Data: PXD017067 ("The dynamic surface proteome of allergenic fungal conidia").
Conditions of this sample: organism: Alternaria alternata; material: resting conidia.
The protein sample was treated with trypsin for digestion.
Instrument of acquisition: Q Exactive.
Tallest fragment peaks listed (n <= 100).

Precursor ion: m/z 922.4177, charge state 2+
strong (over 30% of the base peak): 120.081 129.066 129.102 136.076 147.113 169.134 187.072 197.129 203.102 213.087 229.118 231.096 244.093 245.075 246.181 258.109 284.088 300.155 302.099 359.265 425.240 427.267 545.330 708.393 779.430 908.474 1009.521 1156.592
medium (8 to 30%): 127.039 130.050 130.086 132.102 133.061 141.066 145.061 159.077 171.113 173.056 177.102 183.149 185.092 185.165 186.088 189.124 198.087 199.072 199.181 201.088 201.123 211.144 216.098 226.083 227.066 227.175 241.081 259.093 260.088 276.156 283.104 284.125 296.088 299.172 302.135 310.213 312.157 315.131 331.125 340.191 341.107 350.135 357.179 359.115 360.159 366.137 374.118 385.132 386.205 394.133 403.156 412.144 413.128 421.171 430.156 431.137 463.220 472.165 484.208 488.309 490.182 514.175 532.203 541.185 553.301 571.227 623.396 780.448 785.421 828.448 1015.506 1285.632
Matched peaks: y1 147.113, y2 246.181, y3 359.265, y4 488.309, y5 545.330, y6 708.393, y7 779.430, y8 908.474, y9 1009.521, y10 1156.592, y11 1285.632, b2 129.066, b3 258.109, b4 315.131, b5 430.156, y1-H2O 129.102, y1-NH3 130.086, b5-H2O 412.144, b6-H2O 541.185, GEG-H2O internal 226.083, GEG internal 244.093, EGD-H2O internal 284.088, TEA-H2O internal 284.125, GEL internal 300.155, EGD internal 302.099, TEA internal 302.135, YGE internal 350.135, DEE internal 374.118, EAYG internal 421.171, YGEL internal 463.220, F immonium 120.081, Y immonium 136.076
Candidate: AGEGDEEFTEAYGELVK
Conf.: 0.99
Elemental formula: C80H118N18O32; Matched intensity: 43%; Bond coverage: 15 of 16; Observed mass: 1842.821 Da